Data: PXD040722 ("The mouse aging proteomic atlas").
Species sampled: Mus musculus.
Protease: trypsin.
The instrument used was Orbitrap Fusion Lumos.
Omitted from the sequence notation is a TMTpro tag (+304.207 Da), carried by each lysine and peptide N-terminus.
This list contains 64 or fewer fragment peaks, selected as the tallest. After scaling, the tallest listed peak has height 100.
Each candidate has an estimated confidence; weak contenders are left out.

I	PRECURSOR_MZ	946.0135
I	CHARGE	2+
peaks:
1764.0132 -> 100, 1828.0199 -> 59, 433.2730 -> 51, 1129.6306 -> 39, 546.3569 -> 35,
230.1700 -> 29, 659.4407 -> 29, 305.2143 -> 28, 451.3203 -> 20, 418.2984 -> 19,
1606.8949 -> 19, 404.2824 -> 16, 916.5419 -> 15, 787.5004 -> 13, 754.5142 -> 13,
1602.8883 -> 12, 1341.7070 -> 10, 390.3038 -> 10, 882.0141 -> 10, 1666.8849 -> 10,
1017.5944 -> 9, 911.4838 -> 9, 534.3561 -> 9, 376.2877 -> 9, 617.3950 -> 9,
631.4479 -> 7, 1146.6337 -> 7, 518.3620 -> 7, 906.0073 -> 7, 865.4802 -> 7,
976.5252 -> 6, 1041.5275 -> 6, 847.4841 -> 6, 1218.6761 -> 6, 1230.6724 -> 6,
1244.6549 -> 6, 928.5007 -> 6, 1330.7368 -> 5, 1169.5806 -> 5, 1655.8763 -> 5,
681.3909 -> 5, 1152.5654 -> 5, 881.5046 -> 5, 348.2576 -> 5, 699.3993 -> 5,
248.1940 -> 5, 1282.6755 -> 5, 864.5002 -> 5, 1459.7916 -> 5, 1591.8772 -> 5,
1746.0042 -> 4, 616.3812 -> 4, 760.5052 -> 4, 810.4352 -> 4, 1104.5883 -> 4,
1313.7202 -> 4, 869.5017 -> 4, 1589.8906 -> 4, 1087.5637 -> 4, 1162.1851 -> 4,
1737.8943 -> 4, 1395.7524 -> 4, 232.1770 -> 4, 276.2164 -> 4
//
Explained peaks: 451.3203 (y1), 433.2730 (b1), 546.3569 (b2), 659.4407 (b3), 787.5004 (b4), 916.5419 (b5), 1017.5944 (b6), 1146.6337 (b7), 534.3561 (y2-CH4SO), 681.3909 (y3-CH4SO), 810.4352 (y4-CH4SO), 911.4838 (y5-CH4SO), 518.3620 (a2), 631.4479 (a3), 305.2143 (cleaved tag)
First choice: QLLQETEM(+15.99)M(+15.99)K (secure)
Mods: oxidation on M8 and oxidation on M9
Molecular formula: C68[13C]14H141N15[15N]4O26S2
Theoretical neutral mass: 1890.0088 Da
Explained intensity: 32%
Bond coverage: 8 of 9
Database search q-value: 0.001
Protein match: Melanoma inhibitory activity protein 2 (Mia2, Q91ZV0)
Organism: Mus musculus